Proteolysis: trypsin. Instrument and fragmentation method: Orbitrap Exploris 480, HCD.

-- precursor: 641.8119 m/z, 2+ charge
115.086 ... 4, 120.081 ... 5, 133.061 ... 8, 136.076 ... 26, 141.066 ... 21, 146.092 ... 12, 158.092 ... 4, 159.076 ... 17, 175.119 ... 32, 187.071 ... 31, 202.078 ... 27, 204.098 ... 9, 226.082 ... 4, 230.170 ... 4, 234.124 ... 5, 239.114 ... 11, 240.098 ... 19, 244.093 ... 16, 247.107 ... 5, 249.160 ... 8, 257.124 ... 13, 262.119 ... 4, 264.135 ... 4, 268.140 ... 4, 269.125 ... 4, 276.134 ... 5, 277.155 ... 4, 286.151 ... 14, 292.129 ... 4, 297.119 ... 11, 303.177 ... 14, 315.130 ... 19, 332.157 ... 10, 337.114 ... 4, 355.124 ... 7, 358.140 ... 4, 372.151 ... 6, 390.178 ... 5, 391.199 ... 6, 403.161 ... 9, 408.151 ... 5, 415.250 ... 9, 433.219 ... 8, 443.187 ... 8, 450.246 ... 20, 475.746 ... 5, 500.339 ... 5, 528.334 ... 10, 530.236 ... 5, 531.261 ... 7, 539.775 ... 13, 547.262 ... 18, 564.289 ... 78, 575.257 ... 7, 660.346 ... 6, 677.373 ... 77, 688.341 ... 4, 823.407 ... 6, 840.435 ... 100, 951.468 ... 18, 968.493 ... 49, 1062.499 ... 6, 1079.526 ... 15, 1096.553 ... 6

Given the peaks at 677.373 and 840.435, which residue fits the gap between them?
Taking the difference yields 163.062, in agreement with tyrosine (Y), residue mass 163.063.

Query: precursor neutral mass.
A neutral mass of 1281.609 Da follows from (m/z − 1.00728) × 2.

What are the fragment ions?
- 840.435: y6
- 564.289: y4
- 677.373: y5
- 968.493: y7
- 175.119: y1
- 187.071: b2
- 136.076: immonium Y
- 450.246: y3
- 315.130: b3
- 547.262: y4-NH3
- 951.468: y7-NH3
- 159.076: a2
- 244.093: internal DQ
- 1079.526: y8-NH3
- 286.151: y2-NH3
- 303.177: y2
- 257.124: internal QQ
- 297.119: b3-H2O
- 433.219: y3-NH3
- 443.187: b4
- 249.160: internal YI-CO
- 823.407: y6-NH3
- 660.346: y5-NH3
- 372.151: internal DQQ
- 1096.553: y8
- 391.199: internal YIN
- 390.178: internal NFQ
- 234.124: internal NF-CO
- 276.134: internal FQ
- 120.081: immonium F
- 264.135: internal QY-CO
- 158.092: y1-NH3
- 292.129: internal QY
- 262.119: internal NF
- 277.155: internal YI

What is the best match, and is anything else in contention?
ADQQYINFQR
Match probability: 0.99
Other contenders: none

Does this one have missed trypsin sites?
Zero missed sites.